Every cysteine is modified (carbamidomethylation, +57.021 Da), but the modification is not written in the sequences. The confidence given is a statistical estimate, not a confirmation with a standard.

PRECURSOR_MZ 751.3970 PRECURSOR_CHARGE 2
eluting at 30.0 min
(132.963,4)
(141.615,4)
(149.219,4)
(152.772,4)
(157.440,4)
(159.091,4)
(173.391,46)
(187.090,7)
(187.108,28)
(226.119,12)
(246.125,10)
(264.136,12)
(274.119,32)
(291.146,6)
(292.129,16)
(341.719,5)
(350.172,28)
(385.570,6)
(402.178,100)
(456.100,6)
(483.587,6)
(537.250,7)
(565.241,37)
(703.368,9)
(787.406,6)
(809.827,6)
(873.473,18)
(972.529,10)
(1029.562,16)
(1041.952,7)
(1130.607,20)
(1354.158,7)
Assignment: GSVQTGVGLAEDLQK - 0.90
Modified residues: none | Calculated monoisotopic mass: 1500.7784 Da | Matched intensity: 18% | Cleavages seen: 5 of 14 | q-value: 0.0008 | From protein: Transport permease protein (drrB, A0A0D8FX84) | Location: 89-103 | Taxon: Ferrimicrobium acidiphilum | Precursor neutral mass: 1500.779 Da | Residues the ladder does not order: G1-Q4, G8-L9, A10-K15
Fragment ions:
1130.61 y11
873.47 y8
1029.56 y10
226.12 b3-H2O
972.53 y9
703.37 y6

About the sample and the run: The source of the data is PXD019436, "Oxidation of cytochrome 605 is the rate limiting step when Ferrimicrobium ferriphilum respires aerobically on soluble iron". The sample originates from Ferrimicrobium acidiphilum DSM 19497. Sample conditions: run type: fraction series; strain: DSM 19497; material: cells; fraction: basic reverse phase fraction 06. The proteins underwent trypsin digestion. Instrument used: Orbitrap Fusion. Fragmentation used: HCD.